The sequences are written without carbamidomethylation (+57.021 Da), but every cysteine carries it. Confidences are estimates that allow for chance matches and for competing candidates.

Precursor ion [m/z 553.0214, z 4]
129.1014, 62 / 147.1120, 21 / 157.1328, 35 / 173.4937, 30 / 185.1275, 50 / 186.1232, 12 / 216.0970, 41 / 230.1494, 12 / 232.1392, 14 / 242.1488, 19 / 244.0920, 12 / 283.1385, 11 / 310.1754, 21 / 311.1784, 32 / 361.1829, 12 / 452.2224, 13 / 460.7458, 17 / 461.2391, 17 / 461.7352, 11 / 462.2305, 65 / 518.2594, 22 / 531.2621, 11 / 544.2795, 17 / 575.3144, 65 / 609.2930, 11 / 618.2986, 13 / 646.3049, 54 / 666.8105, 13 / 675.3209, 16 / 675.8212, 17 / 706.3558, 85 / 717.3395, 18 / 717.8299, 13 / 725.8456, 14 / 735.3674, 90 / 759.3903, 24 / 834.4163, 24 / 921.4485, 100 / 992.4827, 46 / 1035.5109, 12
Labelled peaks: 147.11 -> y1 +K, 735.37 -> y6, 460.75 -> y8²⁺ +GK, 1035.51 -> y9 +D, 518.26 -> y9²⁺, 618.30 -> y11²⁺ +EA, 675.32 -> y12²⁺ +N, 725.85 -> y13²⁺ +T, 230.15 -> b2 +TK, 646.30 -> b6, 759.39 -> b7 +I, 129.10 -> y1-H2O, 609.29 -> y11-H2O²⁺, 666.81 -> y12-NH3²⁺, 244.09 -> int. ADG, 675.82 -> y12²⁺ iso1
Best match: TKVDSDITNEADGKPQTFDK (good, 90%)
Mods: none
Share of listed intensity explained: 35%
Bonds covered: 9 of 19
From protein: Interferon-inducible GTPase 1 (Iigp1, Q9QZ85)
Taxon: Mus musculus
Observed mass: 2208.056 Da
Residues the ladder does not order: T1-K2, V3-D6, E10-A11, G13-K14, P15-D19

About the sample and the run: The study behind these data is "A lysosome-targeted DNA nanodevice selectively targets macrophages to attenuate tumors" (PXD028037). In terms of species, the sample is from Mus musculus. Digest: trypsin. Setup: Orbitrap Fusion Lumos, HCD.